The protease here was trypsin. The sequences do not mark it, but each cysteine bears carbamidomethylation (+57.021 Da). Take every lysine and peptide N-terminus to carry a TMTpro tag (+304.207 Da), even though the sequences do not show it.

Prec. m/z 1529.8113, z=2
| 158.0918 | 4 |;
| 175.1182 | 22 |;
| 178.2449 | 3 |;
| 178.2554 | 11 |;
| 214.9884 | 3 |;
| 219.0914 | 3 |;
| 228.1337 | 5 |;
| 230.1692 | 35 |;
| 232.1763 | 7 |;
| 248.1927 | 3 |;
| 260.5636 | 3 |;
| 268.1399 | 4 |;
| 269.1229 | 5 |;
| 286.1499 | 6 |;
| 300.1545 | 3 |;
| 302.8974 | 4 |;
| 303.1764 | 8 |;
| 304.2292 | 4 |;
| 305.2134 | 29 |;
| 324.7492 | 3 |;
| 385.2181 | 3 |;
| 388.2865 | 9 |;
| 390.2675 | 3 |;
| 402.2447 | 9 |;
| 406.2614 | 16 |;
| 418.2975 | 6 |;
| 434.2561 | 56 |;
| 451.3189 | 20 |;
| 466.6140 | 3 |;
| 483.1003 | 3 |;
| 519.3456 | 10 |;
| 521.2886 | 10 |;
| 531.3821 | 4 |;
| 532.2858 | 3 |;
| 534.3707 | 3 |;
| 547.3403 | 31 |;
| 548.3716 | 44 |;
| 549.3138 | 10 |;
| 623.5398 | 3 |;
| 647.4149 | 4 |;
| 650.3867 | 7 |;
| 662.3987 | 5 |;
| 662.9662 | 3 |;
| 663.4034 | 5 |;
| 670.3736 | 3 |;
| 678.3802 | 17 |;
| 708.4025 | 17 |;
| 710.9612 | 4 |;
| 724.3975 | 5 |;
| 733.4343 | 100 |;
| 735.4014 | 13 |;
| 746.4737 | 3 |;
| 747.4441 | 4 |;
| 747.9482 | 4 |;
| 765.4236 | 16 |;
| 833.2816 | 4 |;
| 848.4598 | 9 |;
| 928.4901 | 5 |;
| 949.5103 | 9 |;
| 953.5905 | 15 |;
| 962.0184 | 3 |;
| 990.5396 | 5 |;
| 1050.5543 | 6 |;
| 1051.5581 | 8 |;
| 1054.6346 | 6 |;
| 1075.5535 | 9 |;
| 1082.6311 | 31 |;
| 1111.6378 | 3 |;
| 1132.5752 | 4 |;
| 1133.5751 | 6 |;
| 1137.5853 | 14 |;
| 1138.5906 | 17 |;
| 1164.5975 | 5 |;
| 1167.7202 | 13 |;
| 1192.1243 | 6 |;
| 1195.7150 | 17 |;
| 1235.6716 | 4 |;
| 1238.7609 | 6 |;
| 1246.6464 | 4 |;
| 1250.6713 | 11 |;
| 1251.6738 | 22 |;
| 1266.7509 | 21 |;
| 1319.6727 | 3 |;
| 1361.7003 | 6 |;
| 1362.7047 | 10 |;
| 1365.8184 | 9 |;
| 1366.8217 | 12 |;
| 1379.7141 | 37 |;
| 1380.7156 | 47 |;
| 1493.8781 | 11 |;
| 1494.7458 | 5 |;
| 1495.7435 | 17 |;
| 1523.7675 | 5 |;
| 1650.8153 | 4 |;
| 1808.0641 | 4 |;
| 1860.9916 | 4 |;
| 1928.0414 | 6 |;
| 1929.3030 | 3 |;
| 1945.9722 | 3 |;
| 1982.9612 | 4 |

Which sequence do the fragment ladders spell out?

A neutral mass of 3057.608 Da follows from the precursor at m/z 1529.8113 with charge 2+.

y series, C-terminal end first, starting from the mass of water plus a proton (19.018):
y1 175.1182: +156.1004 = R
y2 303.1764: +128.0582 = Q
y3 402.2447: +99.0683 = V
y4 549.3138: +147.0691 = F
y5 662.3987: +113.0849 = L/I
y6 733.4343: +71.0356 = A
y7 848.4598: +115.0255 = D
y8 949.5103: +101.0505 = T
y9 1050.5543: +101.0440 = T
y10 1137.5853: +87.0310 = S
y11 1250.6713: +113.0860 = L/I
y12 1379.7141: +129.0428 = E
y13 1494.7458: +115.0317 = D
From the last y ion to the intact peptide (MH+): 1563.87 = a stretch of undetermined residues

Reading the b ions from the N-terminus, with a proton (1.007) as the start:
b1 434.2561: +433.2488 = E with the terminal +304.21
b2 547.3403: +113.0842 = L/I
b3 678.3802: +131.0399 = M
b4 735.4014: +57.0212 = G
b 1132.5752: +397.1738 = a stretch of undetermined residues

From b 1132.5752, y 1494.7458 and the neutral mass: 432.30 = K(+304.21)

So far the sequence reads ELMG[397.1738]KDELSTTDALFVQR, with masses in place of the unread parts. Read L as L or I.

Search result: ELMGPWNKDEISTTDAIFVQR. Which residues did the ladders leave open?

- PWN: calculated 397.175, observed 397.1738
Whole peptide: calculated 3057.609 Da, measured 3057.608.

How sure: 0.99
Peak identities: 733.4343 = y6+, 434.2561 = b1+, 1380.7156 = y12+ iso1, 1379.7141 = y12+, 547.3403 = b2+, 305.2134 = cleaved tag, 175.1182 = y1+, 1138.5906 = y10+ iso1, 678.3802 = b3+, 406.2614 = a1+, 1137.5853 = y10+, 735.4014 = b4+, 1250.6713 = y11+, 519.3456 = a2+, 549.3138 = y4+, 402.2447 = y3+, 848.4598 = y7+, 949.5103 = y8+, 303.1764 = y2+, 1051.5581 = y9+ iso1, 650.3867 = a3+, 286.1499 = y2-NH3+, 1050.5543 = y9+, 1361.7003 = y12-H2O+, 1494.7458 = y13+, 662.3987 = y5+, 228.1337 = int VQ, 1132.5752 = b7+, 1246.6464 = b17-H2O++, 158.0918 = y1-NH3+, 532.2858 = y4-NH3+, 385.2181 = y3-NH3+, 300.1545 = int DAI